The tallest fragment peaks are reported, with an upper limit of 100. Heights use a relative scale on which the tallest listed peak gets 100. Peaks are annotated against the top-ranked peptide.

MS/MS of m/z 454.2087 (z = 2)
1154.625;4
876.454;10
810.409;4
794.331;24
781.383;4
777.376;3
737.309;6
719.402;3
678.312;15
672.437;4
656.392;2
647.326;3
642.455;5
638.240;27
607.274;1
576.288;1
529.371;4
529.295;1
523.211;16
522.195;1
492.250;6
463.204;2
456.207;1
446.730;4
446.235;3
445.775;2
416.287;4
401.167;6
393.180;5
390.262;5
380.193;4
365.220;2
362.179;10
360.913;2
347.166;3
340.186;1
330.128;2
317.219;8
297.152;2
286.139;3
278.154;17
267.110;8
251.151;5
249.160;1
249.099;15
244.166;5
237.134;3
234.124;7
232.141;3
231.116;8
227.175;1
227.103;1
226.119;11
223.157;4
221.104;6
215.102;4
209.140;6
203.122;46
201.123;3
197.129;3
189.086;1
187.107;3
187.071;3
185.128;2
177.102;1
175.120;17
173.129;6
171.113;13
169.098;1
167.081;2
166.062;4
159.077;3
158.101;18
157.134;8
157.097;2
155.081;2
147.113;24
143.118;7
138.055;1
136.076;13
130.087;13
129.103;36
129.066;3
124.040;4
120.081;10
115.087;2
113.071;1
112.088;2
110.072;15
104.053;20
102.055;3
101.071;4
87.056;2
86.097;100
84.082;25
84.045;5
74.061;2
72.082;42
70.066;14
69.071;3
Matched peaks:
y1	175.120
y2	232.141
y4	523.211
y5	638.240
y6	737.309
y7	794.331
b2	171.113
a2	143.118
immonium V	72.082
immonium L/I	86.097
immonium M	104.053
immonium R-NH3	112.088
Putative peptide: LGVDC(cam)MGR
Confidence: secure
Lower-ranked matches: n/a
Modified residues: carbamidomethylation on C5
Monoisotopic mass: 906.4052 Da
Error: -2.5 ppm
Explained intensity: 34%
Bonds covered: 6 of 7
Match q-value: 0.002
From protein: T-complex protein 1 subunit epsilon (SMACR_06155, A0A8S8ZFU0)
Location: 496-503
Observed mass: 906.403 Da
Stretches of unproven order: C5-M6

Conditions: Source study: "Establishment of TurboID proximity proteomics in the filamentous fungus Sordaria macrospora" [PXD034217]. organism=Sordaria macrospora. Conditions of this sample: material: mycelium; medium: Sordaria Westergaard's medium with 50 nM biotin and 40 mg/L arginine; time: 4 days growth; treatment: biotin boost 10 µM, 30 min; extract: biotin affinity purification (Strep-Tactin). The protein sample was treated with trypsin for digestion. Spectra from Q Exactive HF. Fragment peaks have been charge-reduced to 1+ wherever their charge could be determined.